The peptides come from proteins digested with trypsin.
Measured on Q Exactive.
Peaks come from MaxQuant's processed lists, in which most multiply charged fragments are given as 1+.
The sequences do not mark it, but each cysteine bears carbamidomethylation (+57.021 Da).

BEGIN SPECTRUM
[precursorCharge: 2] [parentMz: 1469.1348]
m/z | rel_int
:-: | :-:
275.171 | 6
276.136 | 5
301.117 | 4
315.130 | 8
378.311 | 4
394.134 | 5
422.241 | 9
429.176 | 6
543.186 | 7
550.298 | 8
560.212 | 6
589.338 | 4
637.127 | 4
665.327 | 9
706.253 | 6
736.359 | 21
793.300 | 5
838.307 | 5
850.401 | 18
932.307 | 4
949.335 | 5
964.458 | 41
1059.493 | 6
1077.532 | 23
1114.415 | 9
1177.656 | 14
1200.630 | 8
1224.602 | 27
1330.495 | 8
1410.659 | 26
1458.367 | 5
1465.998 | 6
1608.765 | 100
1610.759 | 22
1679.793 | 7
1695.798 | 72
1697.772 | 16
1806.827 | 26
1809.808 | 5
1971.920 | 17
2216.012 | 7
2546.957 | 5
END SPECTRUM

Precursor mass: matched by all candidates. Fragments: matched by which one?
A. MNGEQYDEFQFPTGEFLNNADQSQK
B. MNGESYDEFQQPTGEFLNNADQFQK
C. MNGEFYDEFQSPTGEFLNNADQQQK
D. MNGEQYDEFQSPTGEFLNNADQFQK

D (MNGEQYDEFQSPTGEFLNNADQFQK).

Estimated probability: 0.99
Peak annotations: 275.171 = y2; 276.136 = int FQ; 301.117 = int NGE; 315.130 = int GEQ; 422.241 = y3; 429.176 = int NGEQ; 543.186 = b5-NH3; 550.298 = y4; 560.212 = b5; 665.327 = y5; 706.253 = b6-NH3; 736.359 = y6; 838.307 = b7; 850.401 = y7; 949.335 = b8-H2O; 1077.532 = y9; 1114.415 = b9; 1224.602 = y10; 1410.659 = y12; 1608.765 = y14; 1695.798 = y15; 1806.827 = y16-NH3